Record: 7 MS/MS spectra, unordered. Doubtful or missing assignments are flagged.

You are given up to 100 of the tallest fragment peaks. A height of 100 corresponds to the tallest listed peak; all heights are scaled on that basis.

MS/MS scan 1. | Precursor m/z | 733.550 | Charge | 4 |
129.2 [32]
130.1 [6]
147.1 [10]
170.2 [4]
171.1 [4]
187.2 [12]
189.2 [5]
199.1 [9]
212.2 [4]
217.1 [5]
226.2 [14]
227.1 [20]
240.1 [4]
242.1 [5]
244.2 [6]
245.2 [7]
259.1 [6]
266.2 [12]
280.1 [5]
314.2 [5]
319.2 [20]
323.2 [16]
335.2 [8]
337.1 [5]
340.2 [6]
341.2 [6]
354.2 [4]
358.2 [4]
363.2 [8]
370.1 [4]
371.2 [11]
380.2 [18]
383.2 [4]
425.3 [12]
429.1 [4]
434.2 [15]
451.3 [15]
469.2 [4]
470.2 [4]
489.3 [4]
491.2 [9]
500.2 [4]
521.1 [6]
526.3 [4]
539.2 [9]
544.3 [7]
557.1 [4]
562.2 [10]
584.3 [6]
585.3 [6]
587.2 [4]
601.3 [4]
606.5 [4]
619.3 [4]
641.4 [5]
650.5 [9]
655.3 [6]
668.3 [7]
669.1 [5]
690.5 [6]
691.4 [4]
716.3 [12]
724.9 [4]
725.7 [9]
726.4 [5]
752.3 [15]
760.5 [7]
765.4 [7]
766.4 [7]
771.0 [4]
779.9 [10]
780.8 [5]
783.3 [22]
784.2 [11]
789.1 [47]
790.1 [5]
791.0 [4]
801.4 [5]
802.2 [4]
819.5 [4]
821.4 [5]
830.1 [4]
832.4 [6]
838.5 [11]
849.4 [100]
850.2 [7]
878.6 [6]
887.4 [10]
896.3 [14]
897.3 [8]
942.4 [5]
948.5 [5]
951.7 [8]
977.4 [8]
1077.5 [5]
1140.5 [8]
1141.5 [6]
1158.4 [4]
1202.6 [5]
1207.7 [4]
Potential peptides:
* ESDDKPEIEDVGS(ph)DEEEEEKKDGDK [near certain, 99%]
Modified residues: phosphorylation on S13
Protein's organism: Mus musculus
Neutral mass: 2930.171 Da
Ions assigned:
ion	m/z
y1-H2O	129.2
y1	147.1
a2	189.2
b2-H2O	199.1
b2	217.1
y3	319.2
b4-H2O	429.1
y4	434.2
y9 2+	539.2
y5-H2O	544.3
y5	562.2
y6	690.5
y12 2+	725.7
b7-H2O	783.3
b7-H2O 13C	784.2
y14-H3PO4 2+	789.1
y7	819.5
y15 2+	887.4
b8-H2O or y16-H3PO4 2+	896.3
y8	948.5
y9	1077.5
b10	1158.4

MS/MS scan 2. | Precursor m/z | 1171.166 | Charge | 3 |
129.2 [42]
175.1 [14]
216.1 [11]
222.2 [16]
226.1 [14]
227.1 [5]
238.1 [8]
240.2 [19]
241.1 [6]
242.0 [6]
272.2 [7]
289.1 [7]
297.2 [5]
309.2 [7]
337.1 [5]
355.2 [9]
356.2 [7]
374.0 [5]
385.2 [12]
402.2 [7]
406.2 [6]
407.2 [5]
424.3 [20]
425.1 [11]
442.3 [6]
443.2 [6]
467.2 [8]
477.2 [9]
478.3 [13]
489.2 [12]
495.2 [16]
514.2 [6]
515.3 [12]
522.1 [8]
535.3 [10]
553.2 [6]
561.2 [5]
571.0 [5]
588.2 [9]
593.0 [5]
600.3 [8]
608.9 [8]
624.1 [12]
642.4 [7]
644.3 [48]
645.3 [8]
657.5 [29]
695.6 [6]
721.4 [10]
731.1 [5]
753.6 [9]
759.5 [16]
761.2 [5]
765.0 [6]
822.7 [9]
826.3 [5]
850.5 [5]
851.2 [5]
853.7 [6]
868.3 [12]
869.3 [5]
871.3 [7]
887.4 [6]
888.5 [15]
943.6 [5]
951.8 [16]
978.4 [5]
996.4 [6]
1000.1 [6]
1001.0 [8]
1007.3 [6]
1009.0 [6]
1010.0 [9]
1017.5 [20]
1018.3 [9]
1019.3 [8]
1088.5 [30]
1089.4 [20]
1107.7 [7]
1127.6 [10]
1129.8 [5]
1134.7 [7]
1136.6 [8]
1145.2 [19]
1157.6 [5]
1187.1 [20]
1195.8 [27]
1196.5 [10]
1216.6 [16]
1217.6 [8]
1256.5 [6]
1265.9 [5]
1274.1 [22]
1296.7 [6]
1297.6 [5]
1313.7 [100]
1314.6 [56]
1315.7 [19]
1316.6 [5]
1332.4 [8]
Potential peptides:
* (pyro)-QKS(ph)DAEEDGVTGSQDEEDSKPKAEEDEILNR [very likely, 90%]
* (pyro)-QKSDAEEDGVT(ph)GSQDEEDSKPKAEEDEILNR [long shot, 10%]
Same sequence; the site is what is uncertain.
Modified residues: cyclisation to pyroglutamate on the N-terminus and phosphorylation on S3
Protein's organism: Mus musculus
Neutral mass: 3510.476 Da
Ions assigned, taking the likeliest candidate:
ion	m/z
y1	175.1
b2-H2O	222.2
b2	240.2
y2-NH3	272.2
y2	289.1
b5 2+	297.2
b3-H3PO4	309.2
y3-NH3	385.2
y3	402.2
b4-H3PO4	424.3
b5-H3PO4	495.2
y4	515.3
b4	522.1
y10 2+	608.9
y5	644.3
y5 13C	645.3
y11 2+	657.5
y12 2+	721.4
y6	759.5
y13 2+	765.0
y14 2+	822.7
b8-H3PO4	868.3
b8-H3PO4 13C	869.3
y7	888.5
b18-H3PO4 2+	943.6
y16 2+	951.8
y17 2+	1009.0
y8	1017.5
y8 13C	1018.3
y9	1088.5
y9 13C	1089.4
y20 2+	1145.2
y21 2+	1195.8
y10	1216.6
y10 13C	1217.6
y23 2+	1274.1
y11-NH3	1296.7
y11-NH3 13C	1297.6
y11	1313.7
y11 13C	1314.6

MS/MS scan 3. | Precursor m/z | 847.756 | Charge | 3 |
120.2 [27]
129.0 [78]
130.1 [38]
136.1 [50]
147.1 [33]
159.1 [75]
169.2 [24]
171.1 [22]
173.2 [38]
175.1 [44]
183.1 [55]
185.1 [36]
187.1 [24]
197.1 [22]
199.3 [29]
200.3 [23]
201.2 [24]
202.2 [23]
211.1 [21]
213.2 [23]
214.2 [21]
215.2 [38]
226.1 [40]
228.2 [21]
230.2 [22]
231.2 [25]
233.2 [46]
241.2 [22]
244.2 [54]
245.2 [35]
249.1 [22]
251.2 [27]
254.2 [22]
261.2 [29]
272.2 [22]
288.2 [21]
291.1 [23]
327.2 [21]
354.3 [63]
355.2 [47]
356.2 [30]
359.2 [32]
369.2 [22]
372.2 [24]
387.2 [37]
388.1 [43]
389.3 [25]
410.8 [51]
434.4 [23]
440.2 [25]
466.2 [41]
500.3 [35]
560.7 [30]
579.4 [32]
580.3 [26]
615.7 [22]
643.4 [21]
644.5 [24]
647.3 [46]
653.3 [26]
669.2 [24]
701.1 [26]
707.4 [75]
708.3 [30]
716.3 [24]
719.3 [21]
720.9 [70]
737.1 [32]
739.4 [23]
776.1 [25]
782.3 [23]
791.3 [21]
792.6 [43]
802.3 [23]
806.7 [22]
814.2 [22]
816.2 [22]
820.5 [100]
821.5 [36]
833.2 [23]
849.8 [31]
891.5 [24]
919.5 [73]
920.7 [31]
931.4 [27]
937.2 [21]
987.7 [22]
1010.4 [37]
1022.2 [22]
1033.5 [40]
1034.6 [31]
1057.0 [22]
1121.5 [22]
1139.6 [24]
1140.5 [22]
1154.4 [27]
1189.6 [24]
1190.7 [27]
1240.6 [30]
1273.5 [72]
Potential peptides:
* RPLVLQLVNST(ph)TEYAEFLHCK [toss-up, 55%]
* RPLVLQLVNS(ph)TTEYAEFLHCK [long shot, 35%]
* RPLVLQLVNSTT(ph)EYAEFLHCK [long shot, 10%]
Same sequence; the site is what is uncertain.
Protein's organism: Mus musculus
Neutral mass: 2540.246 Da
Ions assigned, taking the likeliest candidate:
ion	m/z
a1 or y1-H2O	129.0
immonium Y	136.1
y1	147.1
a2	226.1
b2	254.2
b6 2+	354.3
y3	387.2
b7 2+	410.8
b4	466.2
y4	500.3
b10 2+	560.7
b5	579.4
y5	647.3
b6	707.4
b6 13C	708.3
b7	820.5
b7 13C	821.5
b8	919.5
b8 13C	920.7
y8	1010.4
y9	1139.6
y9 13C	1140.5
y10	1240.6

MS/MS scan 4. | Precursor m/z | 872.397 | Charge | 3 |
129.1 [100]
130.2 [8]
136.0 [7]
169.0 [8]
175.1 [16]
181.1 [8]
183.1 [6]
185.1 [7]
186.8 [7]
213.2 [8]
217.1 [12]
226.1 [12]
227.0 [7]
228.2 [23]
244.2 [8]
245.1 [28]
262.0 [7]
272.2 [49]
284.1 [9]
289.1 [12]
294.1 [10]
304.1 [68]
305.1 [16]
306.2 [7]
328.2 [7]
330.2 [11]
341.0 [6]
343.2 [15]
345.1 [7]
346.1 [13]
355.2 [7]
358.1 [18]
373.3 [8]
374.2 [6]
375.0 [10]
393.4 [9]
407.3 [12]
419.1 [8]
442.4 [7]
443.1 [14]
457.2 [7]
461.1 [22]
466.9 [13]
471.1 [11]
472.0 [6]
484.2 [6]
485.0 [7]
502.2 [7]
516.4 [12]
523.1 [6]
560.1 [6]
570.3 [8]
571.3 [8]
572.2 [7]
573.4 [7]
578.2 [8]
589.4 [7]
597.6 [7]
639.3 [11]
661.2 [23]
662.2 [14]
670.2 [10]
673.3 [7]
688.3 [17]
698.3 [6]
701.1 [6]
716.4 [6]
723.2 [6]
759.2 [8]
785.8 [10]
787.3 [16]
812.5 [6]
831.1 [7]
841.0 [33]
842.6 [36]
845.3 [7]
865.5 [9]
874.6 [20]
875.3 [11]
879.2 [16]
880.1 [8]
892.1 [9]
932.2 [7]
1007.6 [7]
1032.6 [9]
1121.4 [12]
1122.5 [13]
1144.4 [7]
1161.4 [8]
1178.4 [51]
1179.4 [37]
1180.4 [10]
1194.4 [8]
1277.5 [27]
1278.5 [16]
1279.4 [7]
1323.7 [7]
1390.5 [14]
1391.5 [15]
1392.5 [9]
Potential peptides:
* VKDT(ph)EDVPM(ox)ILVGNKCDLEDER at M+1 [very likely, 95%]
Modified residues: phosphorylation on T4 and oxidation on M9
Protein's organism: Mus musculus
Neutral mass: 2614.169 Da (M+1 peak)
Ions assigned:
ion	m/z
y1	175.1
b2	228.2
y2	304.1
b3	343.2
y3	419.1
y11 2+	639.3
y5	661.2
b6-H3PO4	670.2
b13-H3PO4 2+	698.3
y6-NH3	759.2
y15-H2O 2+	865.5
y15 2+	874.6
y7	879.2
y7 13C	880.1
y9	1121.4
y10-NH3	1161.4
y10	1178.4
y10 13C	1179.4
y20 2+	1194.4
y11	1277.5
y11 13C	1278.5
y12	1390.5
y12 13C	1391.5

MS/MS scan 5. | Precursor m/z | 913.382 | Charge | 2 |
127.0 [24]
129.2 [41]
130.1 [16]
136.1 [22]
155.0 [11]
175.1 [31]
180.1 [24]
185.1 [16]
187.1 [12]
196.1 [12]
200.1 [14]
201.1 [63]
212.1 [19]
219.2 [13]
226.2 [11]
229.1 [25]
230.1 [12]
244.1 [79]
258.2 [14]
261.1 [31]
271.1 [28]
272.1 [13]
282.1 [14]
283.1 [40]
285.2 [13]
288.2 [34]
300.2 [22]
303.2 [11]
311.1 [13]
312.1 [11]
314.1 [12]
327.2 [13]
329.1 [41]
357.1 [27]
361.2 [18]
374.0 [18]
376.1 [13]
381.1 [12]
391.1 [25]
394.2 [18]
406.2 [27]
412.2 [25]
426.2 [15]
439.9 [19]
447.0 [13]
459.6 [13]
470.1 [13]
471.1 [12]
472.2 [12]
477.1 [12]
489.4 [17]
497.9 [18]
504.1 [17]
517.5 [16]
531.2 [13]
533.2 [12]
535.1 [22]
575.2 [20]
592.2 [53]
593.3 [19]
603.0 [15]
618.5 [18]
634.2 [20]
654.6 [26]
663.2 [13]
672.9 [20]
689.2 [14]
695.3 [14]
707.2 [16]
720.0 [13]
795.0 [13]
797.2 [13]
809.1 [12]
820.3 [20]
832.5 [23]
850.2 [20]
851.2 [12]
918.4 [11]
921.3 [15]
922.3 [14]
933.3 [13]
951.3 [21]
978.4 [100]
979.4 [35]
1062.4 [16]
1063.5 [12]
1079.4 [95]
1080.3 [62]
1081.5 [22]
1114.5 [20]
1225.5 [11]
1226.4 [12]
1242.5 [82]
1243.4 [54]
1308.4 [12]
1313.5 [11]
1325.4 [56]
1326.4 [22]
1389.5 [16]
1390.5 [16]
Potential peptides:
* GADIM(ox)Y(ph)TGTLDCWRK [toss-up, 60%]
* GADIM(ox)YT(ph)GTLDCWRK [toss-up, 40%]
Same sequence; the site is what is uncertain.
Protein's organism: Mus musculus
Neutral mass: 1824.749 Da
Ions assigned, taking the likeliest candidate:
ion	m/z
b3	244.1
y2-H2O	285.2
y2	303.2
a4	329.1
b4	357.1
b5	504.1
y4-NH3	575.2
y4	592.2
y4 13C	593.3
y5	707.2
y6	820.3
y7	921.3
y8	978.4
y8 13C	979.4
y9-NH3	1062.4
y9-NH3 13C	1063.5
y9	1079.4
y9 13C	1080.3

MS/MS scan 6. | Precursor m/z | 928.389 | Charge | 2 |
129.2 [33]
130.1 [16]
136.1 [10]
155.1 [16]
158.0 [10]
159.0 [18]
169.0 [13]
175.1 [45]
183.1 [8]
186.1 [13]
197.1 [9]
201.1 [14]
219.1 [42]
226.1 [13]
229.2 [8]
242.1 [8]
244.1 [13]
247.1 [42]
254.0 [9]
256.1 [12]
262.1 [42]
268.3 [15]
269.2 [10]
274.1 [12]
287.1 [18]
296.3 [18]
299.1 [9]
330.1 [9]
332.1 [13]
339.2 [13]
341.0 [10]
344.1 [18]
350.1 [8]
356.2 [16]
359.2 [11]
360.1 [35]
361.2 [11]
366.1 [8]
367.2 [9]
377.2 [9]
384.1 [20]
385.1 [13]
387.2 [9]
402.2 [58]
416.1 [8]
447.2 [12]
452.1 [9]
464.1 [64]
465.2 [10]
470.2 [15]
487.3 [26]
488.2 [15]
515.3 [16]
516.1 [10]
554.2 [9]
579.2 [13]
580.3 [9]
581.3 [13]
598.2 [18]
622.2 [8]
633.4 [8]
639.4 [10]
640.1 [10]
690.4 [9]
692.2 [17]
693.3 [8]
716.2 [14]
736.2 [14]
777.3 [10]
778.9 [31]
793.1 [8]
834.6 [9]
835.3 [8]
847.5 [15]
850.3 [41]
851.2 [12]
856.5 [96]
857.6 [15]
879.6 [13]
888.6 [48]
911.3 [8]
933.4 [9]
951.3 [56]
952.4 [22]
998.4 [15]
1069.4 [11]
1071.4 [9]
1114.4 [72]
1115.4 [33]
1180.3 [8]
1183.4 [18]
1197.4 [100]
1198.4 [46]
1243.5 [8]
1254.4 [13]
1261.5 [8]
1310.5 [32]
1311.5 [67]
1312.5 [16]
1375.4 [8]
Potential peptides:
* KGTDIM(ox)YT(ph)GTLDCWR [toss-up, 45%]
* KGT(ph)DIM(ox)YTGTLDCWR [long shot, 30%]
* KGTDIM(ox)Y(ph)TGTLDCWR [long shot, 25%]
Same sequence; the site is what is uncertain.
Protein's organism: Mus musculus
Neutral mass: 1854.763 Da
Ions assigned, taking the likeliest candidate:
ion	m/z
immonium Y	136.1
a2 or y1-NH3	158.0
immonium W	159.0
b2-NH3	169.0
y1	175.1
b2	186.1
b3	287.1
y2-NH3	344.1
y2	361.2
b4-H2O	384.1
b4	402.2
y3	464.1
y3 13C	465.2
a5	487.3
b5	515.3
y4	579.2
y10-H3PO4 2+	622.2
y5	692.2
y5 13C	693.3
y7	850.3
y7 13C	851.2
precursor-H3PO4 2+	879.6
y8-H3PO4	933.4
y10-H3PO4	1243.5

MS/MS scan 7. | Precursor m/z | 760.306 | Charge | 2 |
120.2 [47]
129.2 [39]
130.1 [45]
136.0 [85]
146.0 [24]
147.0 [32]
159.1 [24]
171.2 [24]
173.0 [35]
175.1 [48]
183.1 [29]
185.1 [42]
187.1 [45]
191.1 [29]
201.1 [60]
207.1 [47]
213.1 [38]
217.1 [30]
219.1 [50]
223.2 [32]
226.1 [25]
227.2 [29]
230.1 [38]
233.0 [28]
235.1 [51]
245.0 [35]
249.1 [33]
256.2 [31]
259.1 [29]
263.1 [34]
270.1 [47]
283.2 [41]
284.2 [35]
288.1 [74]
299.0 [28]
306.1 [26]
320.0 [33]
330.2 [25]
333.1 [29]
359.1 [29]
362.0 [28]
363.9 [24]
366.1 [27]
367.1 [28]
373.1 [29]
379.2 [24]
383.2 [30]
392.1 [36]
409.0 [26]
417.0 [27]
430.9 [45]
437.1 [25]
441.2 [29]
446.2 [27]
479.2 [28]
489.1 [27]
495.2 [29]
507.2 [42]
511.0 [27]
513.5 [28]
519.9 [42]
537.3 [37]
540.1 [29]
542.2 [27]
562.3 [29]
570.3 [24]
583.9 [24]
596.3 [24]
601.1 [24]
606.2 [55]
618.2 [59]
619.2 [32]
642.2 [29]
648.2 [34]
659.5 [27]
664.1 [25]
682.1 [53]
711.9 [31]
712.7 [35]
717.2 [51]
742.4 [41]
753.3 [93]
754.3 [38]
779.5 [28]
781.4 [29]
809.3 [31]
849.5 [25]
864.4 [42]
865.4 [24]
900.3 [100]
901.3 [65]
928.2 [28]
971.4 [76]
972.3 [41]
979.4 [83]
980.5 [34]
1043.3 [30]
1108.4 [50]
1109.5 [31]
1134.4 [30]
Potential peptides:
* MS(ph)SYAFFVQTCR [toss-up, 55%]
* MSS(ph)YAFFVQTCR [toss-up, 45%]
Same sequence; the site is what is uncertain.
Neutral mass: 1518.597 Da
Ions assigned, taking the likeliest candidate:
ion	m/z
immonium Y	136.0
y1	175.1
b2-H3PO4	201.1
b3-H3PO4	288.1
b2	299.0
y3-NH3	362.0
y3	379.2
y4	507.2
y5	606.2
y6	753.3
y6 13C	754.3
y7	900.3
y7 13C	901.3
y8	971.4
y8 13C	972.3
b9-H3PO4	1043.3
y9	1134.4

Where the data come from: Biological source: Mus musculus. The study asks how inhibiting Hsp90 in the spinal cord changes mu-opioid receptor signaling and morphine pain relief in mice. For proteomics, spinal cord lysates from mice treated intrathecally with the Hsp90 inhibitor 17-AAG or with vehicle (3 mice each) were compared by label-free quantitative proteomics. Source instrument: Orbitrap Fusion Lumos. The fragment scans are low resolution (about ±0.5 m/z).